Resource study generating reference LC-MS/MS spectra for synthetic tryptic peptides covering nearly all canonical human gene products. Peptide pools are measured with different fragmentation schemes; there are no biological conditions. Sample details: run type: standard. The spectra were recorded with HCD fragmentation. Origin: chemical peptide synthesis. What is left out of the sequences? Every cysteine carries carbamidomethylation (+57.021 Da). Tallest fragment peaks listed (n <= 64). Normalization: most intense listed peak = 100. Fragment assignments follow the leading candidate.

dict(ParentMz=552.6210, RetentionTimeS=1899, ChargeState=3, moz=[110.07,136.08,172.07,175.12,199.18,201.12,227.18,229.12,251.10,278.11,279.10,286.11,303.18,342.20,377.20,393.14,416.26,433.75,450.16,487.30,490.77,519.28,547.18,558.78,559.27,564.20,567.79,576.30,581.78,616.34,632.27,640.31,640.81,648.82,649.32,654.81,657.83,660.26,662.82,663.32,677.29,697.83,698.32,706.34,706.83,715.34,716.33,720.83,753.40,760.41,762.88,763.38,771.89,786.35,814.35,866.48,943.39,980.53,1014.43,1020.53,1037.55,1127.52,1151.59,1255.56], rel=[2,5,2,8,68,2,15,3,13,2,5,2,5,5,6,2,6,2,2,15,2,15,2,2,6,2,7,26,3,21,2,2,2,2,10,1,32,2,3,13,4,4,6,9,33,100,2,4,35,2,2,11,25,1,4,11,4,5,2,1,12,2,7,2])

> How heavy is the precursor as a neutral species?
From (m/z − 1.00728) × 3 we get 1654.841 Da.

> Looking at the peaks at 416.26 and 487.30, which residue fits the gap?
The step is 71.04; alanine (A) has residue mass 71.04 and matches it.

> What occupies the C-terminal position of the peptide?
The residue is arginine (R).

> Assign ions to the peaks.
175.12: y1 +R | 303.18: y2 +Q | 416.26: y3 +L | 487.30: y4 +A | 616.34: y5 +E | 753.40: y6 +H | 377.20: y6++ | 866.48: y7 +L | 433.75: y7++ | 980.53: y8 +N | 490.77: y8++ | 1037.55: y9 +G | 519.28: y9++ | 1151.59: y10 +N | 576.30: y10++ | 657.83: y11++ +Y | 715.34: y12++ +D | 771.89: y13++ +I | 227.18: b2 +II | 342.20: b3 +D | 1020.53: y9-NH3 | 567.79: y10-NH3++ | 648.82: y11-H2O++ | 649.32: y11-NH3++ | 706.34: y12-H2O++ | 706.83: y12-NH3++ | 762.88: y13-H2O++ | 763.38: y13-NH3++ | 199.18: a2 | 172.07: internal-NG | 201.12: internal-ID-CO | 229.12: internal-ID | 251.10: internal-DY-CO | 278.11: internal-YN | 279.10: internal-DY | 286.11: internal-NGN | 393.14: internal-DYN | 450.16: internal-DYNG | 110.07: imm. H | 136.08: imm. Y

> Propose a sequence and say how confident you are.
IIDYNGNLHEALQR
Conf.: 99%